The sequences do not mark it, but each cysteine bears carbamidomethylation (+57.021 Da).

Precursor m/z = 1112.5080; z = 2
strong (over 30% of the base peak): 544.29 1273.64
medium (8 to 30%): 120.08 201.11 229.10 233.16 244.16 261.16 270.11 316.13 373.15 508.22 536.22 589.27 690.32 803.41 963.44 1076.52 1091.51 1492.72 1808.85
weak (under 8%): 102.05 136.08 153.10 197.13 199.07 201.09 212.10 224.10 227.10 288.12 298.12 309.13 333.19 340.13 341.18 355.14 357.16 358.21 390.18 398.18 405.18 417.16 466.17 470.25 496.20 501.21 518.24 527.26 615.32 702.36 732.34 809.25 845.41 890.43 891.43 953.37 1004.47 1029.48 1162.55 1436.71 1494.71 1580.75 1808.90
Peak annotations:
| m/z | ion |
|---|---|
| 244.16 | y2 |
| 358.21 | y3 |
| 518.24 | y4 |
| 589.27 | y5 |
| 690.32 | y6 |
| 803.41 | y7 |
| 963.44 | y8 |
| 1076.52 | y9 |
| 1492.72 | y13 |
| 1004.47 | y18^2 |
| 288.12 | b3 |
| 417.16 | b4 |
| 341.18 | y3-17 |
| 501.21 | y4-17 |
| 199.07 | b2-18 |
| 270.11 | b3-18 |
| 496.20 | b5-18 |
| 102.05 | a1 |
| 298.12 | internal PMS-18 |
| 316.13 | internal PMS |
| 373.15 | internal PMSG |
| 405.18 | internal SGYP |
| 536.22 | internal PMSGY |
| 136.08 | imm Y |
Assignment: ESAEPMSGYPVICITACNPK - 99%
Chemical formula: C94H150N24O32S3 | Calculated monoisotopic mass: 2223.0010 Da | Bond coverage: 12 of 19 | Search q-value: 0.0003 | Neutral mass: 2223.001 Da | Order not shown by the fragments: E1-S2, P5-S7, G8-V11, P19-K20

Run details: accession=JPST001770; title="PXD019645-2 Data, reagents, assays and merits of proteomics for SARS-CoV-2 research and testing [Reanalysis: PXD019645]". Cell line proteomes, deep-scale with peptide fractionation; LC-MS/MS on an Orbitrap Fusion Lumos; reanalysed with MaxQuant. Proteins were subjected to digestion with trypsin. Instrument for these spectra: Orbitrap Fusion Lumos.